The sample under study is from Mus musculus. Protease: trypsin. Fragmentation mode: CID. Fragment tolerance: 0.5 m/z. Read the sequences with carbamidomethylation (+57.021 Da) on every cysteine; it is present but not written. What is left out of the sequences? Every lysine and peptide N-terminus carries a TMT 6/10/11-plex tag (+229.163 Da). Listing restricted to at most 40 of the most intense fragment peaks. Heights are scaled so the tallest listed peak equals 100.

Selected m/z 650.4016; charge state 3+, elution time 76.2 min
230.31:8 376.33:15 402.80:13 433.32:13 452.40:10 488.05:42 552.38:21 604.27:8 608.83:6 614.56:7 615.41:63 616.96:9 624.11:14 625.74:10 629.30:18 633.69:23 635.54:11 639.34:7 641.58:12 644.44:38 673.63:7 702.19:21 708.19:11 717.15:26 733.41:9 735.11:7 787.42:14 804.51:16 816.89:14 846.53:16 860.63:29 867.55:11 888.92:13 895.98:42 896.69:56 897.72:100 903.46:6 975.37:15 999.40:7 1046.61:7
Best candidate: STVSIEEAVAKK
Probability correct: 0.99
Other possibilities: none in contention
PTMs: only the fixed ones; Precursor error: +0.8 ppm; Source protein: Microtubule-associated protein 2 (Map2, P20357); Location: 444-455; Species: Mus musculus; Neutral mass: 1948.183 Da; Stretches of unproven order: T2-V3
Matched peaks: [(376.33, "y1"), (402.80, "y3++"), (452.40, "y4++"), (488.05, "b7++ or y5++"), (552.38, "y6++"), (604.27, "b4"), (608.83, "b10++"), (616.96, "y7++"), (644.44, "precursor-H2O+++"), (673.63, "y8++"), (717.15, "y9++"), (733.41, "y2"), (787.42, "b11++ or y3-NH3"), (804.51, "y3"), (816.89, "y11++"), (846.53, "b6"), (903.46, "y4"), (975.37, "b7"), (1046.61, "b8")]